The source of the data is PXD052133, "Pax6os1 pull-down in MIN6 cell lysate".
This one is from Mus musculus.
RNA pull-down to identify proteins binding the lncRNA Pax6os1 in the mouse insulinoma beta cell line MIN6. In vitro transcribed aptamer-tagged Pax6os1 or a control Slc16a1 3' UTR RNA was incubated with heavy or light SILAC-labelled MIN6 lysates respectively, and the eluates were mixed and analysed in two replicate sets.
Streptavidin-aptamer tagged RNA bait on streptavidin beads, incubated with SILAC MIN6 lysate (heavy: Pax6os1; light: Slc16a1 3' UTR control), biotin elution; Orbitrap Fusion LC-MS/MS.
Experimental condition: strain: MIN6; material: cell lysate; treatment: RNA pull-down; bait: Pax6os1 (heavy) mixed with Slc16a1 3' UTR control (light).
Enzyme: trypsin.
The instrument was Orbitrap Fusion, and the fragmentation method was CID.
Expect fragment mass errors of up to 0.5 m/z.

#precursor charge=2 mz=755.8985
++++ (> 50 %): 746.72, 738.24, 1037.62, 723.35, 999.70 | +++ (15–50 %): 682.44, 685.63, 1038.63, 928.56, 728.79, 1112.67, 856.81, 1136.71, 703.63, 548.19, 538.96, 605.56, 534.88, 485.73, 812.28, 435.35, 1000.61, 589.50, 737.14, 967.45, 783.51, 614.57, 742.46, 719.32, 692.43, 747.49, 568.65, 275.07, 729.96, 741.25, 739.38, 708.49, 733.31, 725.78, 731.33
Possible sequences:
1. VAEVLAGEGHLYSR[Label:13C(6)15N(4)] (0.99)
Modified residues: a heavy SILAC label on R14; Calculated mass: 1509.7815 Da; Matched intensity: 33%; Bond coverage: 6 of 13; Source protein: Fatty acid synthase (Fasn, P19096); Position in protein: 1237-1250; Precursor neutral mass: 1509.782 Da; Stretches of unproven order: V1-V4, G7-E8, H10-L11, Y12-R14
Annotated peaks: 435.35 = y3, 538.96 = b11 2+, 548.19 = y4 or y10-H2O 2+, 685.63 = y5, 742.46 = y6, 746.72 = precursor-H2O 2+, 928.56 = y8, 999.70 = y9, 1000.61 = y9 13C, 1112.67 = y10